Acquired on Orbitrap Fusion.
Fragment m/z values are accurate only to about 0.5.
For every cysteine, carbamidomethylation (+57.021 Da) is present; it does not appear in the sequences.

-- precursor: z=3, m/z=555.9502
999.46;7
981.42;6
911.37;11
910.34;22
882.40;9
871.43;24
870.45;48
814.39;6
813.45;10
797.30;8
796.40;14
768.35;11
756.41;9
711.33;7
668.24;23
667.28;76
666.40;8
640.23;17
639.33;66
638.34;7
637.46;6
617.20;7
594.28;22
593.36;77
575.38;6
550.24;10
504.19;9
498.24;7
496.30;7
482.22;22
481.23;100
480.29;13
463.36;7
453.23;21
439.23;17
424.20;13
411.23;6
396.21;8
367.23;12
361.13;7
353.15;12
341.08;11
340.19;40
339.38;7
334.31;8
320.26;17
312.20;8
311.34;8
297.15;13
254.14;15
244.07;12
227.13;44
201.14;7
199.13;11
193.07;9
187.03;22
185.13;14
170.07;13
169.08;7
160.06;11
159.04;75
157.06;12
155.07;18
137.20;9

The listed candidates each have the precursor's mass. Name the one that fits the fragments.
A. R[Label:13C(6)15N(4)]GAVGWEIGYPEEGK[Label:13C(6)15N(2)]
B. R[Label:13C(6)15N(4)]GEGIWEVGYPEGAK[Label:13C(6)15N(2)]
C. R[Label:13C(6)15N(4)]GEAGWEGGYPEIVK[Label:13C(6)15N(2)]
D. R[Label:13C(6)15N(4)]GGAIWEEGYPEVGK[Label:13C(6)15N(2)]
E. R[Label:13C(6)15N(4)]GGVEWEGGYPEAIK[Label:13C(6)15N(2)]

R[Label:13C(6)15N(4)]GEAGWEGGYPEIVK[Label:13C(6)15N(2)], labeled C. Match counts for b and y ions: 5 for A, 4 for B, 17 for C, 3 for D and 4 for E.

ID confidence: confident
Identified fragments: y1 = 155.07; immonium W = 159.04; y2 = 254.14; y5 2+ = 297.15; b6 2+ = 334.31; b3 = 353.15; y3 = 367.23; a4 = 396.21; b4 = 424.20; a5 = 453.23; b5 = 481.23; b5 iso1 = 482.22; y4 = 496.30; prec-H2O 3+ = 550.24; y5-H2O = 575.38; y5 = 593.36; y5 iso1 = 594.28; a6 = 639.33; b6 = 667.28; b6 iso1 = 668.24; y6 = 756.41; b7 or y7-NH3 = 796.40; y7 = 813.45; y7 iso1 = 814.39; y8 = 870.45; y8 iso1 = 871.43; b9 = 910.34; b9 iso1 = 911.37; y9-H2O = 981.42; y9 = 999.46